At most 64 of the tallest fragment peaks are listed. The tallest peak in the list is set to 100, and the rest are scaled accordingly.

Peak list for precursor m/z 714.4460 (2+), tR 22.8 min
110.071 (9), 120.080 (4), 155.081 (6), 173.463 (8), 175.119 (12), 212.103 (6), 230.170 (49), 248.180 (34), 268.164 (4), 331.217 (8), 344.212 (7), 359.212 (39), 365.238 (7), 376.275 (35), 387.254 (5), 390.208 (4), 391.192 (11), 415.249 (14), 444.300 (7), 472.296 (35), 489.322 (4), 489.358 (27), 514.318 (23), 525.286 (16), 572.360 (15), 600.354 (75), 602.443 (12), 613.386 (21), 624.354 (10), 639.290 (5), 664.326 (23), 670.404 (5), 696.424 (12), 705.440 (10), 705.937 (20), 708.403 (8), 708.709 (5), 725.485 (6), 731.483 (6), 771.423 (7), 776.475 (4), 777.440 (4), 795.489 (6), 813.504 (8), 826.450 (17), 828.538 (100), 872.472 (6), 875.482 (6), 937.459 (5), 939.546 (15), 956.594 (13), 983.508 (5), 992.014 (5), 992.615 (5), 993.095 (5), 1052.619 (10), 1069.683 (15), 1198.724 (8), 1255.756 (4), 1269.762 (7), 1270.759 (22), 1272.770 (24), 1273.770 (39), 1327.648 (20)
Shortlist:
- (+229.16)-ELQPEILK(+229.16) - 0.99
PTMs: a TMT 6/10/11-plex tag on the N-terminus and a TMT 6/10/11-plex tag on K8
Chemical formula: C60[13C]8H116N12[15N]2O18
Mass error: -1.9 ppm
Explained intensity: 51%
Backbone bonds with an ion: 7 of 7
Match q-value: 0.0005
Precursor neutral mass: 1426.877 Da
Order not shown by the fragments: none
Labelled peaks: cleaved tag (230.170); a1 (331.217); b1 (359.212); y1 (376.275); a2 (444.300); b2 (472.296); y2 (489.358); a3 (572.360); b3 (600.354); y3 (602.443); p-H2O(2+) (705.440); p-NH3(2+) (705.937); y4 (731.483); b5 (826.450); y5 (828.538); y6 (956.594); b7 (1052.619); y7 (1069.683)

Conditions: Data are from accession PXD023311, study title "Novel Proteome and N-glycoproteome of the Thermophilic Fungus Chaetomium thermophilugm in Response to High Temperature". In terms of species, the sample is from Thermochaetoides thermophila. Sample details: strain: CGMCC 3.17990; material: mycelium; medium: CCM medium; time: 3 days growth; temperature: 30, 50 and 55 °C mixed in one TMT set; fraction: 16. Digestion protease: trypsin. Spectra were recorded on Q Exactive Plus using HCD fragmentation.